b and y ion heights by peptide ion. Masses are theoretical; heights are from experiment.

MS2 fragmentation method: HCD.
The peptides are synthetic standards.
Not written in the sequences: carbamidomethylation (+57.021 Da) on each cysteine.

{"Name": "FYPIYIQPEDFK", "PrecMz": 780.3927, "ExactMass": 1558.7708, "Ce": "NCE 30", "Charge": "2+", "peaks": [[1039.510, 100, "y8"], [625.327, 76, "y10++"], [635.304, 75, "y5"], [1249.646, 49, "y10"], [876.446, 40, "y7"], [294.181, 23, "y2"], [311.139, 20, "b2"], [763.362, 19, "y6"], [1152.594, 19, "y9"], [408.192, 8, "b3"], [409.208, 7, "y3"], [147.113, 5, "y1"], [521.276, 4, "b4"], [706.858, 4, "y11++"], [684.339, 3, "b5"]]}

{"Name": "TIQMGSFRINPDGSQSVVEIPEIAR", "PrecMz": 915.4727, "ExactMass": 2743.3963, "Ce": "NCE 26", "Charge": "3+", "peaks": [[926.531, 100, "y8"], [585.336, 75, "y5"], [827.462, 66, "y7"], [698.420, 38, "y6"], [1112.631, 35, "y10"], [1148.588, 32, "b10"], [343.198, 31, "b3"], [1025.599, 24, "y9"], [215.139, 23, "b2"], [1201.610, 13, "y22++"], [860.410, 11, "b16++"], [1136.090, 11, "y21++"], [798.915, 9, "y15++"], [1265.640, 9, "y23++"], [1034.545, 8, "b9"], [1384.743, 8, "y13"], [175.119, 7, "y1"], [359.240, 5, "y3"], [909.944, 5, "b17++"], [1240.690, 5, "y11"], [1360.668, 5, "b12"], [1504.721, 5, "b14"], [855.936, 4, "y16++"], [921.461, 4, "b8"], [1193.589, 4, "b22++"], [246.156, 3, "y2"], [293.171, 3, "y5++"], [474.238, 3, "b4"], [620.848, 3, "y11++"], [816.894, 3, "b15++"], [1107.579, 3, "y20++"], [752.864, 2, "b14++"], [1064.063, 2, "y19++"]]}

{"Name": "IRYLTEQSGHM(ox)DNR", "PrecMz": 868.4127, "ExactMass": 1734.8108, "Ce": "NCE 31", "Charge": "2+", "peaks": [[289.162, 100, "y2"], [1447.663, 24, "b12"], [776.430, 12, "b6"], [175.119, 11, "y1"], [270.192, 8, "b2"], [404.189, 6, "y3"], [960.395, 6, "y8"], [1185.601, 5, "b10"], [1466.633, 5, "y12"], [904.489, 4, "b7"], [1048.542, 4, "b9"], [1190.485, 4, "y10"], [593.304, 3, "b10++"], [733.820, 3, "y12++"], [991.521, 3, "b8"], [1089.438, 3, "y9"], [1303.570, 3, "y11"], [433.256, 2, "b3"], [832.337, 2, "y7"], [1561.706, 2, "b13"]]}